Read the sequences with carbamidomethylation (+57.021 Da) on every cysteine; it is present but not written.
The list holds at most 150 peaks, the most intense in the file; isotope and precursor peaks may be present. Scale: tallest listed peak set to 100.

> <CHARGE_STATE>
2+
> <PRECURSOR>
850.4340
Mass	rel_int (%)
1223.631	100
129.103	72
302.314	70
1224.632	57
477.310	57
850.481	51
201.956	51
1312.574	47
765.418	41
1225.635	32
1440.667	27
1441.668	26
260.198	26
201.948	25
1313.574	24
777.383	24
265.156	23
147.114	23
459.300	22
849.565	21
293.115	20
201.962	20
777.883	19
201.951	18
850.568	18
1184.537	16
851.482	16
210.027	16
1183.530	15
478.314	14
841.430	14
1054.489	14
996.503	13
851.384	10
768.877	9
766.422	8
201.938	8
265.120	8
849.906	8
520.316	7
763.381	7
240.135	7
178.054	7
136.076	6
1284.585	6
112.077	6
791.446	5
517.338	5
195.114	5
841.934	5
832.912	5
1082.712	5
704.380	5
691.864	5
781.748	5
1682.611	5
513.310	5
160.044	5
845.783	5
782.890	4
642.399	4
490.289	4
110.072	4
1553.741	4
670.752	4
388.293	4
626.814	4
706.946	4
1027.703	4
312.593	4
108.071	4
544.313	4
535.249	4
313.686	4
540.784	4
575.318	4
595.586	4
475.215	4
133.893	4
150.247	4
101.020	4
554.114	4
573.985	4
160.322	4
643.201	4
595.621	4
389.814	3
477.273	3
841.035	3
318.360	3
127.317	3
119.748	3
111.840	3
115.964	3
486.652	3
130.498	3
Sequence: YEVFRTEEEEKIK
How sure: 99%
PTMs: none
Formula: C76H118N18O26
Theoretical neutral mass: 1698.8465 Da
Protein match: Ubiquitin carboxyl-terminal hydrolase isozyme L3 (UCHL3, Q2TBG8)
Precursor neutral mass: 1698.853 Da
Residues whose order the peaks leave open: Y1-E2, V3-E8
What each peak is: y_1-H2O 129.103, b_10 1312.574, b_11 1440.667, b_11 isotope 1441.668, y_2 260.198, b_10 isotope 1313.574, b_12++ 777.383, y_1 147.114, b_2 293.115, b_12++ isotope 777.883, b_9 isotope 1184.537, b_9 1183.530, precursor-H2O++ 841.430, b_8 1054.489, a_2 265.120, immonium Y 136.076, a_10 1284.585, y_4 517.338, precursor-H2O++ isotope 841.934, y_11++ 704.380, b_12 1553.741, y_3 388.293

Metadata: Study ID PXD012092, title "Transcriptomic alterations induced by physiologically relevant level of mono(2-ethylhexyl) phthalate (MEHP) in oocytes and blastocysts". Sample species: Bos taurus. Recorded for this sample: material: in vitro matured oocytes (pool of 200). Enzyme: trypsin. Data were collected on Q Exactive.